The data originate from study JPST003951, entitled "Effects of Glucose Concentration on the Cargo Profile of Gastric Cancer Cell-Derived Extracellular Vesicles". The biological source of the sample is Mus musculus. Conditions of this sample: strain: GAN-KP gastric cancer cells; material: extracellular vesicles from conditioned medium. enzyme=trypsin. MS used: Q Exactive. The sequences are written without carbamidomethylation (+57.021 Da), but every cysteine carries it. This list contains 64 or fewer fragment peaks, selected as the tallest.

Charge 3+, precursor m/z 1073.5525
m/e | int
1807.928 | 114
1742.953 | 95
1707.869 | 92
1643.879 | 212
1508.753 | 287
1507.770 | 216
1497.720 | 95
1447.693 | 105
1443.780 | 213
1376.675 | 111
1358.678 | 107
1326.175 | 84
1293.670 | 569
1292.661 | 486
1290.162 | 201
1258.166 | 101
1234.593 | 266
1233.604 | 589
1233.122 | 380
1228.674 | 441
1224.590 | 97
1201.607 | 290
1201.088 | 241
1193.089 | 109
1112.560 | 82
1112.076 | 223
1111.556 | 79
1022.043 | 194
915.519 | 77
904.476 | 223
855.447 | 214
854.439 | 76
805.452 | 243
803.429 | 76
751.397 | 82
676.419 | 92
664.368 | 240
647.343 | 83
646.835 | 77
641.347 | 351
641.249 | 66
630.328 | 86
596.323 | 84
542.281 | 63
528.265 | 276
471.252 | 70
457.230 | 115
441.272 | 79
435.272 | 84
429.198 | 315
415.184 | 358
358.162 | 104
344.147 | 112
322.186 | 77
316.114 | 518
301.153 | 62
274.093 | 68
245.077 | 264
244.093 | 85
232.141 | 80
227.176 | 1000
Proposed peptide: LIVDEAINEDNSVVSLSQPKM[Oxidation]DELQLFR [0.90]
Modifications: oxidation on M21; Calculated mass: 3217.6177 Da; Precursor mass error: +5.6 ppm; Share of listed intensity explained: 54%; Bond coverage: 13 of 27; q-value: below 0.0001; Source protein: Transitional endoplasmic reticulum ATPase (Vcp, Q01853); Position in protein: 26-53; Taxon: Mus musculus; Precursor neutral mass: 3217.636 Da; Order taken from the database: V3-D4, E5-A6, N8-E9, N11-V14, S15-L16, S17-Q18, P19-D22, L24-Q25, F27-R28
Identified fragments: 227.176: b2+ | 316.114: int(DEA) | 322.186: y2+ | 344.147: int(VDE) | 358.162: int(DEL) | 415.184: int(VDEA) | 429.198: int(DEAI) | 435.272: y3+ | 441.272: b4+ | 457.230: int(IVDE) | 641.347: b6+ | 646.835: y10++ | 647.343: y10++ isotope | 676.419: y5+ | 805.452: y6+ | 854.439: y14++ | 1111.556: y19++ | 1112.560: b10+ | 1224.590: y21-NH3++ | 1228.674: y10-CH4SO+ | 1233.122: y21++ | 1292.661: y10+ | 1293.670: y10+ isotope | 1507.770: y12+ | 1643.879: y14-CH4SO+ | 1707.869: y14+ | 1742.953: y15-CH4SO+